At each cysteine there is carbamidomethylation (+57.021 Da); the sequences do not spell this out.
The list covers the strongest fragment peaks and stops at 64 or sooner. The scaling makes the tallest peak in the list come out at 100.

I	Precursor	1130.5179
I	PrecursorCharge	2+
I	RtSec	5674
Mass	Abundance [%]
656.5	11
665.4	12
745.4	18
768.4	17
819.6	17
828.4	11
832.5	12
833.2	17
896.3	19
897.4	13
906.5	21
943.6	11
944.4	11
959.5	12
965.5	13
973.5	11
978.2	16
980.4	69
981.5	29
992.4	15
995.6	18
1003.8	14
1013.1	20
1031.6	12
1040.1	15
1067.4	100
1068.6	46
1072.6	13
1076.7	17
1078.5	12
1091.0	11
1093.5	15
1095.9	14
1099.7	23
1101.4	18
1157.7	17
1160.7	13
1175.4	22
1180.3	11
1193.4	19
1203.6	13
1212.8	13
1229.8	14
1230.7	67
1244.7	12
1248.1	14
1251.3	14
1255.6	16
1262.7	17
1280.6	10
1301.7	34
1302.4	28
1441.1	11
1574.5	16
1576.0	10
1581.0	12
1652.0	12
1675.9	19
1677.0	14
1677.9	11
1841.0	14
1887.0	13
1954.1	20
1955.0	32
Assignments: 768.4 y7, 828.4 b8-H2O, 943.6 y17 2+, 959.5 b9, 980.4 y9, 981.5 y9 13C, 1067.4 y10, 1193.4 b11, 1230.7 y11, 1262.7 b12-H2O, 1280.6 b12, 1301.7 y12, 1574.5 y14, 1675.9 y15, 1677.0 y15 13C, 1841.0 b17, 1954.1 b18
Rank 1: DSTAPITCLAYSPDGKYLACG 99%
Modifications: only the fixed ones
Formula: C97H150N24O34S2
Theoretical neutral mass: 2259.0188 Da
Mass error: +1.1 ppm
Backbone bonds with an ion: 10 of 20
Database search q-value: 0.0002
Organism: Schizosaccharomyces pombe
Neutral mass: 2259.021 Da
Stretches of unproven order: D1-A4, P5-I6, C8-L9, P13-D14, G15-Y17, A19-G21

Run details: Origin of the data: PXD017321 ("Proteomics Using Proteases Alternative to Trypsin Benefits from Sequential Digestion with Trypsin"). This sample is of Schizosaccharomyces pombe OY26 origin. Spectra were recorded on LTQ Orbitrap Elite using CID fragmentation. Low-resolution MS/MS; allow 0.5 m/z on fragment masses.